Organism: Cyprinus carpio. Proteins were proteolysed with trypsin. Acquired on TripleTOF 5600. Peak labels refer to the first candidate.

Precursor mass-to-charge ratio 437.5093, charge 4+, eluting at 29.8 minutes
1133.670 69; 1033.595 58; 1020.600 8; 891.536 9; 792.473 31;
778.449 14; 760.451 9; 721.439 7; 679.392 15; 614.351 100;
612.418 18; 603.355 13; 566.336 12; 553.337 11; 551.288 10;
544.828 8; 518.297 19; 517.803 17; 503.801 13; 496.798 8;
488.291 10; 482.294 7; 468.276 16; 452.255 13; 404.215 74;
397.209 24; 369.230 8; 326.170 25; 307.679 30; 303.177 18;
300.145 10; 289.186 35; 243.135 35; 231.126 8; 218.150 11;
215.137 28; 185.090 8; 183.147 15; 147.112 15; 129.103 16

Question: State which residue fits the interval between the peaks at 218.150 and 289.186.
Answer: Gap: 71.036 | Match: alanine (A) | Residue mass: 71.037

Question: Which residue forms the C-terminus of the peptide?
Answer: Lysine, written K.

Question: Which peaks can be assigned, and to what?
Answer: 614.351 y6, 404.215 y4, 1133.670 b10, 243.135 b2, 289.186 y3, 307.679 y6²⁺, 215.137 a2, 326.170 int. PLD, 397.209 int. PLDA, 517.803 b9²⁺, 129.103 y1-H2O, 147.112 y1, 218.150 y2

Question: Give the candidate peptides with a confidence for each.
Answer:
  LELKHKDVAVPLDAAK 0.99

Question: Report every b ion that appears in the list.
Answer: b2, b9 and b10.